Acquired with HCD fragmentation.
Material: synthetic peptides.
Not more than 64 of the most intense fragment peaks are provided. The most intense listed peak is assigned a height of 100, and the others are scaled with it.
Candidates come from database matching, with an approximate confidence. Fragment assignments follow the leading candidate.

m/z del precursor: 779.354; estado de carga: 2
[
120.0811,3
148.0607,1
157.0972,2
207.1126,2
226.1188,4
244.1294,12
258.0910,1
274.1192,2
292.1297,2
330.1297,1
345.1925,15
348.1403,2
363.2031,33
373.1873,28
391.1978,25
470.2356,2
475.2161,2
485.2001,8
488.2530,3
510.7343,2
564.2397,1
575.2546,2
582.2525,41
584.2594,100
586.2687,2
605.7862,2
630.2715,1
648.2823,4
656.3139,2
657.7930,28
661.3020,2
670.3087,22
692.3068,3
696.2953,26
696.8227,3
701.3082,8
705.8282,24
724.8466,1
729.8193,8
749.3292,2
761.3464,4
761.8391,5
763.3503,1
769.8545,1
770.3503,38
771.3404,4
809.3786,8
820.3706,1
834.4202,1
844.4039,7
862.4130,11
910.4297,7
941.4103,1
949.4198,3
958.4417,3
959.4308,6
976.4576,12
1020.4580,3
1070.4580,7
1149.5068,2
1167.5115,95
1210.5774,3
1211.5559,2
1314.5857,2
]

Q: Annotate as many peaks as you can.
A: {"120.0811": "imm(F)", "148.0607": "y1", "157.0972": "b2", "226.1188": "b3-18", "244.1294": "b3", "258.0910": "internal PC[Carbamidomethyl]", "274.1192": "internal GSF-18", "292.1297": "internal GSF", "330.1297": "y3-18", "348.1403": "y3", "363.2031": "a4", "373.1873": "b4-18", "391.1978": "b4", "470.2356": "b5-18", "485.2001": "y4", "488.2530": "b5", "564.2397": "y5-18", "575.2546": "y10-18^2+", "582.2525": "y5", "584.2594": "y10^2+", "586.2687": "internal PC[Carbamidomethyl]TLN", "605.7862": "b11^2+", "630.2715": "b6-18", "648.2823": "b6", "657.7930": "y11^2+", "661.3020": "b12-18^2+", "670.3087": "b12^2+", "692.3068": "y12-18^2+", "696.2953": "y6", "696.8227": "b13-18^2+", "701.3082": "y12^2+", "705.8282": "b13^2+", "729.8193": "y13^2+", "749.3292": "b7", "770.3503": "p-18^2+", "809.3786": "y7", "834.4202": "a8", "844.4039": "b8-18", "862.4130": "b8", "910.4297": "y8", "958.4417": "b9-18", "959.4308": "b9-17", "976.4576": "b9", "1070.4580": "y9", "1149.5068": "y10-18", "1167.5115": "y10", "1210.5774": "b11", "1314.5857": "y11"}

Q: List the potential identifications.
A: VGSFPC[Carbamidomethyl]TLNPHEAE
Estimated confidence: very high